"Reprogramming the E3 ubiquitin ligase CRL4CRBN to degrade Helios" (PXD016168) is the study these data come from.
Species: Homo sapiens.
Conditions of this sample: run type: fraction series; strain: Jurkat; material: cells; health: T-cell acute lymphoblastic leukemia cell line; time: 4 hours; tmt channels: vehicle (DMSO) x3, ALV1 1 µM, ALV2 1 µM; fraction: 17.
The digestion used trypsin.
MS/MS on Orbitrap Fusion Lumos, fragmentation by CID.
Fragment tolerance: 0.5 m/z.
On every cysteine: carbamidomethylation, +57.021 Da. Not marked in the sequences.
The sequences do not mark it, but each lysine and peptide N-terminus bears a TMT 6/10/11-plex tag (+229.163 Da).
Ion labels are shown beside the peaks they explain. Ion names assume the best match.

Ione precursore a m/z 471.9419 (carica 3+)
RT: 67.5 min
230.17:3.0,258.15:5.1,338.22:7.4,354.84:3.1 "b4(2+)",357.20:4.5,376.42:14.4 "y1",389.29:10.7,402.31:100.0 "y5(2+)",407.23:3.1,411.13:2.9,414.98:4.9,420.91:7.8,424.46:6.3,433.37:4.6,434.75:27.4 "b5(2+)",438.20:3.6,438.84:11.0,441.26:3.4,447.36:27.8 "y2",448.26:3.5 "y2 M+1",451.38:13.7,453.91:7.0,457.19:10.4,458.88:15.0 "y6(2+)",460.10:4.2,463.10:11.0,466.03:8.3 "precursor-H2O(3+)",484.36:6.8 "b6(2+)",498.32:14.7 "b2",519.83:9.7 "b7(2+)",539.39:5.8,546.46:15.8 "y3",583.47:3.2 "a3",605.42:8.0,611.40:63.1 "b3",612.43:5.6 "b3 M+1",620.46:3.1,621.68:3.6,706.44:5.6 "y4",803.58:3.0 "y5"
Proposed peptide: MHLPCVAK, 0.99
Calculated mass: 1412.8038 Da | Precursor error: +0.1 ppm | Matched intensity: 69% | Cleavages seen: 6 of 7 | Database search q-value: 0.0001 | Protein: Non-structural maintenance of chromosomes element 1 homolog (NSMCE1, Q8WV22) | Residues: 211-218 | Species: Homo sapiens | Measured neutral mass: 1412.804 Da | Order not fixed by the main ion series: M1-H2